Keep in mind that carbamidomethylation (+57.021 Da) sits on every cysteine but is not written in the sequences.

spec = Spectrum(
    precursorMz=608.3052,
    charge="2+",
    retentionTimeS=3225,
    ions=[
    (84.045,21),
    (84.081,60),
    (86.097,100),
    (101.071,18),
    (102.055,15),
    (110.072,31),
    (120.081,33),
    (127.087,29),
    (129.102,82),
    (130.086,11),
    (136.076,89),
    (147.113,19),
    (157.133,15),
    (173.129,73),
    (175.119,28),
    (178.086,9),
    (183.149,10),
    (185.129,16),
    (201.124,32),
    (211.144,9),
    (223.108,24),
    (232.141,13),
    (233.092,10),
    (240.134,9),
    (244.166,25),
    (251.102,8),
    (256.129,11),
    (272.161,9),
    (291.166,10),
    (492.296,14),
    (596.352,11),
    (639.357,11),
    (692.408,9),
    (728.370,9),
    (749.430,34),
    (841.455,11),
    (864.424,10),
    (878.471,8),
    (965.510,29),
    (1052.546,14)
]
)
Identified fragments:
ion	m/z
Imm-L/I	86.097
Imm-Y	136.076
internal SL-CO	173.129
y7	749.430
Imm-F	120.081
internal SL	201.124
y9	965.510
y1	175.119
a2	223.108
Imm-E-H2O	84.045
Imm-E	102.055
y10	1052.546
y4	492.296
y2	232.141
b2-H2O	233.092
y6	692.408
b2	251.102
y8	878.471
Possible identities:
1) YSSEGSLFIGR, 0.99
Mods: none; Formula: C54H82N14O18; Calculated monoisotopic mass: 1214.5932 Da; Explained intensity: 57%; Bond coverage: 8 of 10; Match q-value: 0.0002; Protein: Uncharacterized protein (DPMN_009549, A0A9D4RYB1); Protein positions: 5-15; Organism: Dreissena polymorpha; Measured neutral mass: 1214.596 Da; Stretches of unproven order: S6-L7, F8-I9

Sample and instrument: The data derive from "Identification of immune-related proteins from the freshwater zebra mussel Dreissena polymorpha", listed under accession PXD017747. Sample organism: Dreissena polymorpha. Enzyme used for proteolysis: trypsin. Data were collected on Q Exactive HF.